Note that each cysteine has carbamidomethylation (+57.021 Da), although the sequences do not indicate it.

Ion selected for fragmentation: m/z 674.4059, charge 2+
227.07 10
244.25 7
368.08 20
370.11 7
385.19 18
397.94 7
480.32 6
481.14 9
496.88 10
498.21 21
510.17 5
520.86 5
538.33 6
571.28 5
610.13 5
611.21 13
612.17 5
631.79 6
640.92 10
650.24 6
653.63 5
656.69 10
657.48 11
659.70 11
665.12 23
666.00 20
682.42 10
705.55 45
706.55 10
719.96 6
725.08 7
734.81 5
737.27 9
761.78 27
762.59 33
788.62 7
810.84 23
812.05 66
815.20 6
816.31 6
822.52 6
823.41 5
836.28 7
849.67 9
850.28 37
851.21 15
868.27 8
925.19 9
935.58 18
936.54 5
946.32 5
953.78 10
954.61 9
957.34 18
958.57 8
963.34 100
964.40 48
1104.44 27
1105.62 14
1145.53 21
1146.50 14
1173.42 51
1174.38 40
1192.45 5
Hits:
1. SRFFQAILPIR [0.99]
Formula: C64H102N18O14; Mass error: +11.1 ppm; Share of listed intensity explained: 52%; Protein match: DNA gyrase subunit B (gyrB, A0A2T5IIJ3); Location: 448-458; Taxon: Trichococcus patagoniensis; Neutral mass: 1346.797 Da; Stretches of unproven order: S1-R2, P9-I10
Annotation: {"227.07": "b2-NH3", "368.08": "y3-NH3", "385.19": "y3", "481.14": "y4-NH3", "498.21": "y4", "510.17": "a4", "538.33": "b4", "611.21": "y5", "612.17": "y5 isotope", "665.12": "precursor-H2O++", "682.42": "y6", "737.27": "b6", "850.28": "b7", "851.21": "b7 isotope", "946.32": "b8-NH3", "957.34": "y8", "963.34": "b8", "964.40": "b8 isotope", "1104.44": "y9", "1105.62": "y9 isotope", "1145.53": "a10", "1173.42": "b10", "1174.38": "b10 isotope"}

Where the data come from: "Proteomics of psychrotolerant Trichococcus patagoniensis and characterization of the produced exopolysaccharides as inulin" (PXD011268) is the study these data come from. Origin (species): Trichococcus patagoniensis. Peptides were generated by digestion with trypsin. Spectra were acquired by CID fragmentation; the instrument was LTQ Orbitrap. Fragment m/z values are accurate only to about 0.5.